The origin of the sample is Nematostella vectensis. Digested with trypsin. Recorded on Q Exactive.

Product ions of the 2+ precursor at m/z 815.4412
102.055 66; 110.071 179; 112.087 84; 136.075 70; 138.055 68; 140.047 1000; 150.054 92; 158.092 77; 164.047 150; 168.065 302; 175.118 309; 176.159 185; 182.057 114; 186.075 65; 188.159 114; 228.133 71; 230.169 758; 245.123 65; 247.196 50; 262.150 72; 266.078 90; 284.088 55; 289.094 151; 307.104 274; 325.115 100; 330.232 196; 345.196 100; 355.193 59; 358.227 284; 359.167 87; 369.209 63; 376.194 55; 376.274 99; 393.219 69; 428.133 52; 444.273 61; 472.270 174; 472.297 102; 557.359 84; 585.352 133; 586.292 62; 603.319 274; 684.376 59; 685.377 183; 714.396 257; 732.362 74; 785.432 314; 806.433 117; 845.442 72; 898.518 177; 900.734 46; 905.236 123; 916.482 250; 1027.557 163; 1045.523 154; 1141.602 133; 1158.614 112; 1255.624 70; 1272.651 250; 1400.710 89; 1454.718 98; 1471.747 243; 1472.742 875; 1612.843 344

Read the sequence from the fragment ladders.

In neutral form, the 2+ precursor at m/z 815.4412 has a mass of 1628.868 Da.

With water plus a proton (19.018) as the starting point, the y ladder from the C-terminus reads:
y1 175.118: +156.100 = R
y2 262.150: +87.032 = S
y3 376.194: +114.044 = N
y5 603.319: +227.125 = perhaps A + R, or L/I + N, or Q + V (order unknown)
y6 732.362: +129.043 = E
y7 845.442: +113.080 = L/I
y8 916.482: +71.040 = A
y9 1045.523: +129.041 = E
y10 1158.614: +113.091 = L/I
y11 1272.651: +114.037 = N
From the last y ion to the intact peptide (MH+): 357.22 = Q with the terminal +229.16

In the b series, reading runs from the N-terminus and begins at a proton (1.007):
b1 358.227: +357.220 = Q with the terminal +229.16
b2 472.270: +114.043 = N
b3 585.352: +113.082 = L/I
b4 714.396: +129.044 = E
b5 785.432: +71.036 = A
b6 898.518: +113.086 = L/I
b7 1027.557: +129.039 = E
b8 1141.602: +114.045 = N

b 1141.602 plus y 376.194 differs from the neutral mass plus two protons by 113.09 = L/I

The sequence assigned to this spectrum is [TMT6plex]-QNLEALENLNSR, and its computed mass is 1628.868 Da. Caveat: nothing in these steps tells L from I.

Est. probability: 99%
Ions assigned: 230.169 cleaved tag, 785.432 b5, 175.118 y1, 358.227 b1, 603.319 y5, 714.396 b4, 916.482 y8, 1272.651 y11, 330.232 a1, 898.518 b6, 472.270 b2, 1027.557 b7, 1045.523 y9, 585.352 b3, 1141.602 b8, 806.433 parent-H2O++, 1158.614 y10, 359.167 y3-NH3, 557.359 a3, 112.087 Imm-R-NH3, 158.092 y1-NH3, 732.362 y6, 262.150 y2, 845.442 y7, 1255.624 y11-NH3, 102.055 Imm-E, 245.123 y2-NH3, 586.292 y5-NH3, 444.273 a2, 376.194 y3